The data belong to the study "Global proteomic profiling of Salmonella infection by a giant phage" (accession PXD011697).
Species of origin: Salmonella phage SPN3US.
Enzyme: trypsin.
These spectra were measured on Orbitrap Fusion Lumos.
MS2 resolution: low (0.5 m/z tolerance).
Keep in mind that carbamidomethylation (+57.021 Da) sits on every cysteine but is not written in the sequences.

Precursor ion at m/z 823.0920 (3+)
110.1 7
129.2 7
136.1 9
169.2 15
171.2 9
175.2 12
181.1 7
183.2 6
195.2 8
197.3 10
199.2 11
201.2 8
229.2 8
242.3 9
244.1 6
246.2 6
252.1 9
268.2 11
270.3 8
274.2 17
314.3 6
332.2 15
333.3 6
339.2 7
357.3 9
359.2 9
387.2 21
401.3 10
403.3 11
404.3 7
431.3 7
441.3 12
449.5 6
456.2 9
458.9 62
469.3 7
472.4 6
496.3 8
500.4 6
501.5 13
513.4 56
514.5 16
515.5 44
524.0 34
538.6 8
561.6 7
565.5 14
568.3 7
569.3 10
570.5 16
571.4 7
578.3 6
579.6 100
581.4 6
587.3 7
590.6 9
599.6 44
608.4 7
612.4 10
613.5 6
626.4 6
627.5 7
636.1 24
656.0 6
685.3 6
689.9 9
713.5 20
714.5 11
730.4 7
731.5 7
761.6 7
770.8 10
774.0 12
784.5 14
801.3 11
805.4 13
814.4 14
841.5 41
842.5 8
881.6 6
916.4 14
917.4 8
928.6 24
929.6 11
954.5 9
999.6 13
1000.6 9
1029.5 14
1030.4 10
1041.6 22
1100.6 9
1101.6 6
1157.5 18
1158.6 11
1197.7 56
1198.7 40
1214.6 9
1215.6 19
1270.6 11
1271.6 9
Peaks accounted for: Imm-H (110.1) | y1 (175.2) | b2 (195.2) | y2-NH3 (229.2) | y2 (246.2) | b3 (332.2) | y3 (359.2) | b7++ (401.3) | b8++ (458.9) | b4 (469.3) | y5-NH3 (496.3) | y10++ (500.4) | y5 (513.4) | y5 M+1 (514.5) | b9++ (515.5) | b10++ (579.6) | y12++ (599.6) | y6 (612.4) | b11++ (636.1) | y13++ (656.0) | y7 (713.5) | y7 M+1 (714.5) | b6 (730.4) | b14-H2O++ (761.6) | b7 (801.3) | y8 (841.5) | y8 M+1 (842.5) | b8 (916.4) | b8 M+1 (917.4) | y9 (928.6) | y9 M+1 (929.6) | y10 (999.6) | y10 M+1 (1000.6) | b9 (1029.5) | b9 M+1 (1030.4) | y11 (1100.6) | y11 M+1 (1101.6) | b10 (1157.5) | b10 M+1 (1158.6) | y12 (1197.7) | y12 M+1 (1198.7) | b11 (1270.6) | b11 M+1 (1271.6)
Top candidate: GHHHNFADLQIPTASQTVPGIAR (near certain, 99%)
Modifications: none; Monoisotopic mass: 2466.2516 Da; Share of listed intensity explained: 59%